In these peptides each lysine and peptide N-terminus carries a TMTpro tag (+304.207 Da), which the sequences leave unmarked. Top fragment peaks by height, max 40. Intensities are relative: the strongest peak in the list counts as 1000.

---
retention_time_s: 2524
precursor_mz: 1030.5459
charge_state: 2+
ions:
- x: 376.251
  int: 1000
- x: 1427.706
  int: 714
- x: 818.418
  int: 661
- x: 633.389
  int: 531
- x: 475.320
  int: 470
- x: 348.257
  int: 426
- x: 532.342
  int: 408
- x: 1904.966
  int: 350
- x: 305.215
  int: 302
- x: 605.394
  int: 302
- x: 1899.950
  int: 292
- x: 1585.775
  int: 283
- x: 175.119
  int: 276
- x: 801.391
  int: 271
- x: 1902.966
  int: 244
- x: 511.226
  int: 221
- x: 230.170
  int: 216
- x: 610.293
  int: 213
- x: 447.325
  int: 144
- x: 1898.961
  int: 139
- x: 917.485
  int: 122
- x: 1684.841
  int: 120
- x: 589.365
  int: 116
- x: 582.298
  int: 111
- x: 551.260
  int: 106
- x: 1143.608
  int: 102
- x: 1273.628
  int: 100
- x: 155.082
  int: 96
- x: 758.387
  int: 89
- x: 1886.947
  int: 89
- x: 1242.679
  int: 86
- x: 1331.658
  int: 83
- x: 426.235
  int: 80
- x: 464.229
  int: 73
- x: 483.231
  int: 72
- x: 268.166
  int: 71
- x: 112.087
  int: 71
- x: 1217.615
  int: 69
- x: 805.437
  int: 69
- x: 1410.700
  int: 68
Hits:
- AVGTPGGGGGGAVPGISAMSR - almost certain, 99%
Chemical formula: C80[13C]7H147N25[15N]2O28S
Calculated monoisotopic mass: 2059.0805 Da
Mass error: -1.6 ppm
Bonds covered: 10 of 20
From protein: Protein PRRC2A (PRRC2A, P48634)
Position in protein: 1350-1370
What each peak is:
376.251 b1
1427.706 y17
818.418 y8
633.389 b4
475.320 b2
348.257 a1
532.342 b3
305.215 tag ion
605.394 a4
1585.775 y19
175.119 y1
801.391 y8-NH3
447.325 a2
917.485 y9
1684.841 y20
551.260 y5
1143.608 b12
1273.628 y15
155.082 int PG
1242.679 b13
426.235 int PGISA
464.229 y4
268.166 int AVP
112.087 imm(R-NH3)

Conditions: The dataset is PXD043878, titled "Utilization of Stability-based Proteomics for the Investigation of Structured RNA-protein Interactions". The sample was prepared from Homo sapiens. Recorded for this sample: strain: LNCaP; material: nuclear lysate. Protease for the digest: trypsin. Mass spectrometer Orbitrap Exploris 480, fragmentation HCD.